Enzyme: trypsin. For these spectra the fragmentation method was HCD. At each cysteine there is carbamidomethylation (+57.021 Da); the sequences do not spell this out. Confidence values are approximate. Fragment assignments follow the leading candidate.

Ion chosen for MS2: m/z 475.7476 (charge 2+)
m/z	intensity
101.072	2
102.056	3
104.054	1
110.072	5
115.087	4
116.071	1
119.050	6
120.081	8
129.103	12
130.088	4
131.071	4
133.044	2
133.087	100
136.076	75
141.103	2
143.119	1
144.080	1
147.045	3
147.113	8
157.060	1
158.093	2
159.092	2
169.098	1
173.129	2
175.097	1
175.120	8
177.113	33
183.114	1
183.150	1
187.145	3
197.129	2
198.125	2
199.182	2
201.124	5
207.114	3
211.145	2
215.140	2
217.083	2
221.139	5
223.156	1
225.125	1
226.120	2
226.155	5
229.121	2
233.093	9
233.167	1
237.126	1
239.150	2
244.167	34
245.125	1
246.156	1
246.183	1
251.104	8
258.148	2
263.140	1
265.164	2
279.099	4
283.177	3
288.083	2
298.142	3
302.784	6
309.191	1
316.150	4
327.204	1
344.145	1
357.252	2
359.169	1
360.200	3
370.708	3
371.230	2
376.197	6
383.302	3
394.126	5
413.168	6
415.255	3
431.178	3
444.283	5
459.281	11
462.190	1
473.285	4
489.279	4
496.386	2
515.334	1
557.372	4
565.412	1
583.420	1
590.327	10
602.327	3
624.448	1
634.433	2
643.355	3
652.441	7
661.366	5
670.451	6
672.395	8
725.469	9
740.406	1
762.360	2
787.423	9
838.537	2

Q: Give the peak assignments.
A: y1 147.113, y2 244.167, y3 357.252, y4 444.283, y5 557.372, y6 672.395, y7 787.423, b2 279.099, b3 394.126, y1-H2O 129.103, y1-NH3 130.088, y2-H2O 226.155, a2 251.104, internal DIS-H2O 298.142, internal DIS 316.150, internal DDI 344.145, internal DDIS 431.178, imm. Y 136.076

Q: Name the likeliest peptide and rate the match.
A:
1. YDDISLPK | high

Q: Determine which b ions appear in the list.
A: b2 and b3.

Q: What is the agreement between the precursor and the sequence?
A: By calculation the m/z is 475.7451, which means an error of +5.2 ppm.